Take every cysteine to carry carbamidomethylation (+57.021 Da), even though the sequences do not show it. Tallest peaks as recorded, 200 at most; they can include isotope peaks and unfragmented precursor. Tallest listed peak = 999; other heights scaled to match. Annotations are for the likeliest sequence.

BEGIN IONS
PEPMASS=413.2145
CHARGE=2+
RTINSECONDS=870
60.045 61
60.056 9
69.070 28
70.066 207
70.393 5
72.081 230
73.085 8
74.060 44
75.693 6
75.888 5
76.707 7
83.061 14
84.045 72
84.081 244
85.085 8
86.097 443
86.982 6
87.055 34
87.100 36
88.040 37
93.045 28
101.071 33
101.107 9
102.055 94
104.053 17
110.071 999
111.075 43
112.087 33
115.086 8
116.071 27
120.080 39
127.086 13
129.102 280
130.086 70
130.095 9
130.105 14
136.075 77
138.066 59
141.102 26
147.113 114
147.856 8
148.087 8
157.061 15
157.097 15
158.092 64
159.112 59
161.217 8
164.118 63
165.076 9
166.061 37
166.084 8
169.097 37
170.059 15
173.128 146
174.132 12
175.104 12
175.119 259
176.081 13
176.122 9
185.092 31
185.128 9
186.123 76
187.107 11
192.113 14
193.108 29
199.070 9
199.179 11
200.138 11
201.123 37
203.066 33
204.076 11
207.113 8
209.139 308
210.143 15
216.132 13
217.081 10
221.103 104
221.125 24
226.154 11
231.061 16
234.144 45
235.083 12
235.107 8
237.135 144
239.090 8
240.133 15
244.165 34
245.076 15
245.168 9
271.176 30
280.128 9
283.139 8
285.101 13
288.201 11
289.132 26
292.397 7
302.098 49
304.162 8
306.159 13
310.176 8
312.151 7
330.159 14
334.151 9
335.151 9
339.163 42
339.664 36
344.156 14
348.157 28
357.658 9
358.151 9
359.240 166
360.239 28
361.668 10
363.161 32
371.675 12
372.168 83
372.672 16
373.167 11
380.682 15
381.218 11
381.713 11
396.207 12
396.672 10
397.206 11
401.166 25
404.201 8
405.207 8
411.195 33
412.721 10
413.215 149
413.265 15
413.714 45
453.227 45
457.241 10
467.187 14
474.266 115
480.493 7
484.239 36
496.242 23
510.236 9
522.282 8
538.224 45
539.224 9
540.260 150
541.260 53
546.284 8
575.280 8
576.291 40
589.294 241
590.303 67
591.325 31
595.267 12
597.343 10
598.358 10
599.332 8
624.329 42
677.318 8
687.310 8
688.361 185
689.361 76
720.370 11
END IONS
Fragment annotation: imm. H = 110.07, imm. L/I = 86.10, a2 = 209.14, y1 = 175.12, y5 = 589.29, imm. V = 72.08, y6 = 688.36, y3 = 359.24, p²⁺ = 413.22, b2 = 237.14, y4 = 474.27, y6 isotope = 689.36, y5 isotope = 590.30, y1-NH3 = 158.09, DDA internal = 302.10, p²⁺ isotope = 413.71, b5 = 538.22, imm. H isotope = 111.08, imm. D = 88.04, imm. L/I isotope = 87.10, imm. R-NH3 = 112.09, DD-CO internal = 203.07, y2-NH3 = 271.18, VDDA internal = 401.17, DD internal = 231.06, a2 isotope = 210.14, b4 = 467.19, y2 = 288.20, y4-NH3 = 457.24, y1 isotope = 176.12, b5 isotope = 539.22, b3-H2O = 334.15, AI internal = 185.13, imm. V isotope = 73.09
Top candidate: HVDDAIR
Match confidence: 99%
Modifications: none
Calculated monoisotopic mass: 824.4141 Da
Precursor error: +0.5 ppm
Share of listed intensity explained: 51%
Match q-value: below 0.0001
From protein: Leucine-rich repeat protein soc-2 homolog (MEDL_48890, A0A8S3U0Z1)
Position in protein: 246-252
Measured neutral mass: 824.414 Da
Stretches of unproven order: none

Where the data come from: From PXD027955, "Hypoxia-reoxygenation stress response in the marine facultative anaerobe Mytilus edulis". In terms of species, the sample is from Mytilus edulis. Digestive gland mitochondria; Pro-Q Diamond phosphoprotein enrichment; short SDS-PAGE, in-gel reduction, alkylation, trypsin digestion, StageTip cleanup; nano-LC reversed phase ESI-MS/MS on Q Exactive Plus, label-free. Recorded for this sample: material: digestive gland mitochondria; extract: phosphoprotein enrichment; treatment: normoxic control. Digestion: trypsin.